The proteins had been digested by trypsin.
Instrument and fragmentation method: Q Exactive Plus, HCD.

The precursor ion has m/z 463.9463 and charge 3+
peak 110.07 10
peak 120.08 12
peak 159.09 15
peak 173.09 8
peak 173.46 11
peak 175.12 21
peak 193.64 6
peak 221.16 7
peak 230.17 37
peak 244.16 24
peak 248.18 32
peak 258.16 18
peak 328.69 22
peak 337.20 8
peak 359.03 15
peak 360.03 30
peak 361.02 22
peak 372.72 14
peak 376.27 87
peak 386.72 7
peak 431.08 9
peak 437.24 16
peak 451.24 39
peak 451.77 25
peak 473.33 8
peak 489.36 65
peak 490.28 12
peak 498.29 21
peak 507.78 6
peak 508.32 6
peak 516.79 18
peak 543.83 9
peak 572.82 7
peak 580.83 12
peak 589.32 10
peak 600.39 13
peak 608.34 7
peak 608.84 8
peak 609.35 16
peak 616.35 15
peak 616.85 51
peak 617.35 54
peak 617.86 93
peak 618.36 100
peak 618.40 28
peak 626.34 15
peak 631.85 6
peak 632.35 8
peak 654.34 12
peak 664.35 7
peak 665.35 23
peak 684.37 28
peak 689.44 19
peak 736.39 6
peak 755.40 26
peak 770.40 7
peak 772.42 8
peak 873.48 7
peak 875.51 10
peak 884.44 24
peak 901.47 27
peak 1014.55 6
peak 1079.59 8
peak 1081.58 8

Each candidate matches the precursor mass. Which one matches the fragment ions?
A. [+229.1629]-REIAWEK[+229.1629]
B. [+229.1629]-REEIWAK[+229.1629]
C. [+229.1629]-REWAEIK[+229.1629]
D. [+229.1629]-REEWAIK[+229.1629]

[+229.1629]-REWAEIK[+229.1629], option C. Matched b and y ions stand at 6 for A, 6 for B, 13 for C and 9 for D.

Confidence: firm, 99%
Annotated peaks: 159.09 -> imm W; 193.64 -> b1++; 230.17 -> whole tag; 258.16 -> b2++; 376.27 -> y1; 386.72 -> b4++; 451.24 -> b5++; 489.36 -> y2; 498.29 -> b2-NH3; 507.78 -> b6++; 600.39 -> y3-H2O; 618.40 -> y3; 684.37 -> b3-NH3; 689.44 -> y4; 755.40 -> b4-NH3; 772.42 -> b4; 873.48 -> a5; 875.51 -> y5; 884.44 -> b5-NH3; 901.47 -> b5; 1014.55 -> b6